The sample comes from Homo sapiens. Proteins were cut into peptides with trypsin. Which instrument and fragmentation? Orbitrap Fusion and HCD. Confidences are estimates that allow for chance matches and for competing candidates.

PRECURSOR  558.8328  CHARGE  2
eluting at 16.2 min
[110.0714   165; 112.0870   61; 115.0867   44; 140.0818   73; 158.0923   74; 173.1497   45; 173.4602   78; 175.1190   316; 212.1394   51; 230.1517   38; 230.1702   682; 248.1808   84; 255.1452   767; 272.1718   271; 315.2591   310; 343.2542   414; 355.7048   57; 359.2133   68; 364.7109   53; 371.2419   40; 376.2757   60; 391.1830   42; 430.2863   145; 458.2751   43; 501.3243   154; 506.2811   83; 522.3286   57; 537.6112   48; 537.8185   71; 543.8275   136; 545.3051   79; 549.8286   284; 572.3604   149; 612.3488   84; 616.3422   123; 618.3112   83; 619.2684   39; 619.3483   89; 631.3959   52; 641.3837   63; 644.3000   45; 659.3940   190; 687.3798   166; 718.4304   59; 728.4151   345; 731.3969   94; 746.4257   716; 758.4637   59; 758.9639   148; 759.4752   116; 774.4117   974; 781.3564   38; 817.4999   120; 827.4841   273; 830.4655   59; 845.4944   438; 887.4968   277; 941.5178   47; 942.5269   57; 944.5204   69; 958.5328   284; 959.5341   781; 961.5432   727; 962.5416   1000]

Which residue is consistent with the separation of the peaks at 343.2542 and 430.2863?
The gap equals 87.0321 and corresponds to serine (S), which has a residue mass of 87.0320.

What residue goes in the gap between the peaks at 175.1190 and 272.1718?
The separation is 97.0528, consistent with proline (P) at residue mass 97.0528.

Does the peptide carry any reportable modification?
Reportable modification: yes; a TMT 6/10/11-plex tag on the N-terminus.

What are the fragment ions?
[(175.12, "y1"), (272.17, "y2"), (371.24, "y3"), (458.28, "y4"), (545.31, "y5"), (616.34, "y6"), (687.38, "y7"), (774.41, "y8"), (343.25, "b1"), (430.29, "b2"), (501.32, "b3"), (572.36, "b4"), (659.39, "b5"), (746.43, "b6"), (845.49, "b7"), (158.09, "y1-17"), (255.15, "y2-17"), (641.38, "b5-18"), (728.42, "b6-18"), (827.48, "b7-18"), (315.26, "a1"), (631.40, "a5"), (718.43, "a6"), (817.50, "a7"), (549.83, "parent-18^2"), (112.09, "imm. R-17"), (230.17, "whole tag")]

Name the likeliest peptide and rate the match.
{"(+229.16)-ISAASSVPR": 0.99}

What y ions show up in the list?
y1, y2, y3, y4, y5, y6, y7 and y8.

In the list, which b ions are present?
b1, b2, b3, b4, b5, b6 and b7.